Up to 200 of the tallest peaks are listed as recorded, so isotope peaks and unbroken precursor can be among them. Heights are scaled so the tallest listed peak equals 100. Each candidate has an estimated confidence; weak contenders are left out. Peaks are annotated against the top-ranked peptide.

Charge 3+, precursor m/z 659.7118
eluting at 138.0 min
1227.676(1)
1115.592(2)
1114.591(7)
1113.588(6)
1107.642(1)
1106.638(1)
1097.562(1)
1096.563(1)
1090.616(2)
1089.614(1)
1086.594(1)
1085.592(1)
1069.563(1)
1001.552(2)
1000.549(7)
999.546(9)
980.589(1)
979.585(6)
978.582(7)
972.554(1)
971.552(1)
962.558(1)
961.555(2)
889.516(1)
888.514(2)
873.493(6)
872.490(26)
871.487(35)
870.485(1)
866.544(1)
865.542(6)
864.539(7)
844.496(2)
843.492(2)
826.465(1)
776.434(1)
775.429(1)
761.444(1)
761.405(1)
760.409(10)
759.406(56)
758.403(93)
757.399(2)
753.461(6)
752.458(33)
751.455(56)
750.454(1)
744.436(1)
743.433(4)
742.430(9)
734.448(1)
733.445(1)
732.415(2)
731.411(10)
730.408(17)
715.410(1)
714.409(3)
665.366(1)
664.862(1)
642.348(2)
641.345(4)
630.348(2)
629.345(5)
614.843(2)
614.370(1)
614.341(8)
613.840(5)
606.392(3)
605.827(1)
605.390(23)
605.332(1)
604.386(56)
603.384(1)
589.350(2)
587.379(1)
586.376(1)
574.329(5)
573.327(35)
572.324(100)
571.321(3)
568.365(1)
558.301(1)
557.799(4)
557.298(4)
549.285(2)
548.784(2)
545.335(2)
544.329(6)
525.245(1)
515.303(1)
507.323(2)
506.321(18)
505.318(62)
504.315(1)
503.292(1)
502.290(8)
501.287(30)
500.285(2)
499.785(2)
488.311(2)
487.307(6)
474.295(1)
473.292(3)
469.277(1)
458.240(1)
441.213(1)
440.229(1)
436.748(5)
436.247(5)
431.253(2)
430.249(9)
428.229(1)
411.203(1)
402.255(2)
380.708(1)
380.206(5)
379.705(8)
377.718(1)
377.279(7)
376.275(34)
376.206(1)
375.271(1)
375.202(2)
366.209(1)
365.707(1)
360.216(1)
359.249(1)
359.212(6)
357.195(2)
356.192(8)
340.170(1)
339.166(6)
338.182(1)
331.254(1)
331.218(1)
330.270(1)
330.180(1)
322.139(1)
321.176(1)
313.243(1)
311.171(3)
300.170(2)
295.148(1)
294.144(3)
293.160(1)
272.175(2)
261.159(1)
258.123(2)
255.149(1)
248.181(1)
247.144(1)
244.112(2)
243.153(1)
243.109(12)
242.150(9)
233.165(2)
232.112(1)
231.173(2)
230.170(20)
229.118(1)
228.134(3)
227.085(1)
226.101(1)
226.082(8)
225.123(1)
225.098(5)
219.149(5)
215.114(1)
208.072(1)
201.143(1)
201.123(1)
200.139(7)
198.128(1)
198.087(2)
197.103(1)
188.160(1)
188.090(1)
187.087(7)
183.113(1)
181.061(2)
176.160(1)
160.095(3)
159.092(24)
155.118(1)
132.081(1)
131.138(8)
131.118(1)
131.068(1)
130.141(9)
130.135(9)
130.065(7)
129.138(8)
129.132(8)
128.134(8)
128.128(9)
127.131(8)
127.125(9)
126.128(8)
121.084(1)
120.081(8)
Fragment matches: y1+ +K[TMT6plex] at 376.275, y2+ +E at 505.318, y3+ +V at 604.386, y4+ +F at 751.455, y5+ +L at 864.539, y6+ +N at 978.582, y7+ +Q at 1106.638, b1+ +[TMT6plex]-E at 359.212, b2+ +A at 430.249, b3+ +A at 501.287, b4+ +A at 572.324, b5+ +W at 758.403, b6+ +L at 871.487, b7+ +Q at 999.546, b8+ +N at 1113.588, y1-NH3+ at 359.249, y2-H2O+ at 487.307, y3-H2O+ at 586.376, y4-H2O+ at 733.445, y6-NH3+ at 961.555, y7-NH3+ at 1089.614, y10-NH3++ at 730.408, b8-NH3+ at 1096.563, a1+ at 331.218, a2+ at 402.255, a3+ at 473.292, a4+ at 544.329, a6+ at 843.492, a7+ at 971.552, a8+ at 1085.592, internal-NL-CO at 200.139, internal-VE-CO at 201.123, internal-QN-CO at 215.114, internal-FV-CO at 219.149, internal-NL at 228.134, internal-VE at 229.118, internal-LF-CO at 233.165, internal-LQ at 242.150, internal-QN at 243.109, internal-FV at 247.144, internal-AW at 258.123, internal-LF at 261.159, internal-WL-CO at 272.175, internal-WL at 300.170, internal-LQN at 356.192, internal-NLF at 375.202, internal-WLQ at 428.229, internal-LQNL at 469.277, imm. F at 120.081, imm. W at 159.092, cleaved tag at 230.170, tag reporter at 126.128, tag reporter at 127.125, tag reporter at 127.131, tag reporter at 128.128, tag reporter at 128.134, tag reporter at 129.132, tag reporter at 129.138, tag reporter at 130.135, tag reporter at 130.141, tag reporter at 131.138, imm. F isotope at 121.084, imm. W isotope at 160.095, internal-NL-CO isotope at 201.143, cleaved tag isotope at 231.173, internal-LQ isotope at 243.153, internal-QN isotope at 244.112, internal-LQN isotope at 357.195, b1+ isotope at 360.216, internal-NLF isotope at 376.206, y1+ isotope at 377.279, b2+ isotope at 431.253, a3+ isotope at 474.295, y2-H2O+ isotope at 488.311, b3+ isotope at 502.290, b3+ 2nd isotope at 503.292, y2+ isotope at 506.321, y2+ 2nd isotope at 507.323, a4+ isotope at 545.335, b4+ isotope at 573.327, b4+ 2nd isotope at 574.329, y3-H2O+ isotope at 587.379, y3+ isotope at 605.390, y3+ 2nd isotope at 606.392, y4-H2O+ isotope at 734.448, y4+ isotope at 752.458, y4+ 2nd isotope at 753.461, b5+ isotope at 759.406, b5+ 2nd isotope at 760.409, b5+ 3rd isotope at 761.405, a6+ isotope at 844.496, y5+ isotope at 865.542, y5+ 2nd isotope at 866.544, b6+ isotope at 872.490, b6+ 2nd isotope at 873.493, y6-NH3+ isotope at 962.558, a7+ isotope at 972.554, y6+ isotope at 979.585, y6+ 2nd isotope at 980.589, b7+ isotope at 1000.549, b7+ 2nd isotope at 1001.552, a8+ isotope at 1086.594, y7-NH3+ isotope at 1090.616, b8-NH3+ isotope at 1097.562, y7+ isotope at 1107.642, b8+ isotope at 1114.591, b8+ 2nd isotope at 1115.592
Candidate: [TMT6plex]-EAAAWLQNLFVEK[TMT6plex] 99%
Chemical formula: C87[13C]8H147N19[15N]2O24 | Backbone bonds with an ion: 12 of 12 | Protein: 1-Acylglycerol-3-phosphate O-acyltransferase 3, isoform E (Agpat3, D5AEK7) | Protein positions: 284-296 | Species: Drosophila melanogaster | Order not fixed by the main ion series: none

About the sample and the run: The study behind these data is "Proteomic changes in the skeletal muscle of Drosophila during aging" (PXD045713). The sample was sourced from Drosophila melanogaster. Experimental condition: run type: fraction series; strain: w1118; material: thorax (skeletal muscle), male; mixed conditions: age 1 week and 8 weeks; fraction: 10. Proteins were proteolysed with trypsin. Recorded with HCD fragmentation (instrument: Orbitrap Fusion).